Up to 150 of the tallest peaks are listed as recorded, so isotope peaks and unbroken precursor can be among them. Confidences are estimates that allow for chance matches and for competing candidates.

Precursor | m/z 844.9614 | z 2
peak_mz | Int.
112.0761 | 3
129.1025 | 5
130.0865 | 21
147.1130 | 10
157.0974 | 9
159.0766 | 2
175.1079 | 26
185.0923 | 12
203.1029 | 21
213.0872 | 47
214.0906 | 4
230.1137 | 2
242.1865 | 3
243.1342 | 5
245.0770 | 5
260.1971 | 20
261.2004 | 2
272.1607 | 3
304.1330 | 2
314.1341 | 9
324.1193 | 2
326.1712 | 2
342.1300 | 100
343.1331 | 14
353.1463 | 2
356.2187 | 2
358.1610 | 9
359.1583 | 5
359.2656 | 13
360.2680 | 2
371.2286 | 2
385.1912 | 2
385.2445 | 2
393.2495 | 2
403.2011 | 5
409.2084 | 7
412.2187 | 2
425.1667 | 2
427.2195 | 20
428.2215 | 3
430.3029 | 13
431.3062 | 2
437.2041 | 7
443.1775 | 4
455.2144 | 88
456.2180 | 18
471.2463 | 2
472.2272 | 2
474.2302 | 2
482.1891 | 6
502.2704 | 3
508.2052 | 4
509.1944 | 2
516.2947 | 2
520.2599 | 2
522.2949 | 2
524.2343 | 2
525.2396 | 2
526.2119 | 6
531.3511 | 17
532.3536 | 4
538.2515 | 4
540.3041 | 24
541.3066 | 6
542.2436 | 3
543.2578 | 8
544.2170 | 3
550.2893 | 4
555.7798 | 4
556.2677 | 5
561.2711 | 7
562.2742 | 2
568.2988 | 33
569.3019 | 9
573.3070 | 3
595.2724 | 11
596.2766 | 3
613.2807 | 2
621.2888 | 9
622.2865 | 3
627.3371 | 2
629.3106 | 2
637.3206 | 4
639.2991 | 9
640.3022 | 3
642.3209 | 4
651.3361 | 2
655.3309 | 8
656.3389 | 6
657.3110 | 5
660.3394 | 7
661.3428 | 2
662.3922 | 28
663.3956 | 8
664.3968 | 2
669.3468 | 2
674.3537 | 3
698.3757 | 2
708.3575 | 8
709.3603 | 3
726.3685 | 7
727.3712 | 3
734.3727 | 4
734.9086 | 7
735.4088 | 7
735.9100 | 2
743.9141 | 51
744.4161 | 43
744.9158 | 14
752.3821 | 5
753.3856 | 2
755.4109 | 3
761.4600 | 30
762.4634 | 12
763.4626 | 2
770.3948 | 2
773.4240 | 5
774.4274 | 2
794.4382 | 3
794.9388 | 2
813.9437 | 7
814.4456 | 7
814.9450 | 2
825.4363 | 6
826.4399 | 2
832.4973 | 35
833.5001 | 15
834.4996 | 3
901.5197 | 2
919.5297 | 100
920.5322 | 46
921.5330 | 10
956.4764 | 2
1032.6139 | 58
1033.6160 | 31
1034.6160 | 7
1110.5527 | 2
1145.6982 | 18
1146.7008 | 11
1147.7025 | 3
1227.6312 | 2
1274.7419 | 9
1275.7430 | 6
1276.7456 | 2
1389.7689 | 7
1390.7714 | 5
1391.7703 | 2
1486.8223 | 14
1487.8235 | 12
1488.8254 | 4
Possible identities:
#1 TTPDELLSAVMTAVLK - 99%
Elemental formula: C74H129N17O25S
Calculated mass: 1687.9066 Da
Explained intensity: 80%
Backbone bonds with an ion: 15 of 15
Neutral mass: 1687.908 Da
Residues whose order the peaks leave open: none
Ion assignments:
129.10,y1-H2O
130.09,y1-NH3
147.11,y1
159.08,SA internal
175.11,a2
185.09,b2-H2O
203.10,b2
213.09,PD internal
214.09,PD internal isotope
242.19,y2-H2O
243.13,EL internal
245.08,DE internal
260.20,y2
261.20,y2 isotope
272.16,a3
304.13,MTA internal
314.13,TPD internal
324.12,PDE-H2O internal
342.13,PDE internal
343.13,PDE internal isotope
356.22,ELL internal
358.16,DEL internal
359.27,y3
360.27,y3 isotope
371.23,LSAV internal
385.24,LLSA internal
403.20,AVMT internal
430.30,y4
431.31,y4 isotope
443.18,TPDE internal
455.21,PDEL internal
456.22,PDEL internal isotope
471.25,DELL internal
526.21,b5-H2O
531.35,y5
532.35,y5 isotope
568.30,PDELL internal
569.30,PDELL internal isotope
629.31,a6
639.30,b6-H2O
640.30,b6-H2O isotope
655.33,PDELLS internal
656.34,PDELLS internal isotope
657.31,b6
662.39,y6
663.40,y6 isotope
664.40,y6 2nd isotope
734.91,y14-H2O++
735.41,y14-H2O++ isotope
735.91,y14-H2O++ 2nd isotope
743.91,y14++
744.42,y14++ isotope
744.92,y14++ 2nd isotope
752.38,b7-H2O
753.39,b7-H2O isotope
761.46,y7
762.46,y7 isotope
763.46,y7 2nd isotope
770.39,b7
794.44,y15++
794.94,y15++ isotope
832.50,y8
833.50,y8 isotope
834.50,y8 2nd isotope
901.52,y9-H2O
919.53,y9
920.53,y9 isotope
921.53,y9 2nd isotope
1032.61,y10
1033.62,y10 isotope
1034.62,y10 2nd isotope
1145.70,y11
1146.70,y11 isotope
1147.70,y11 2nd isotope
1274.74,y12
1275.74,y12 isotope
1276.75,y12 2nd isotope
1389.77,y13
1390.77,y13 isotope
1391.77,y13 2nd isotope
1486.82,y14
1487.82,y14 isotope
1488.83,y14 2nd isotope

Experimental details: The sample is from Homo sapiens. Precursors were fragmented using HCD.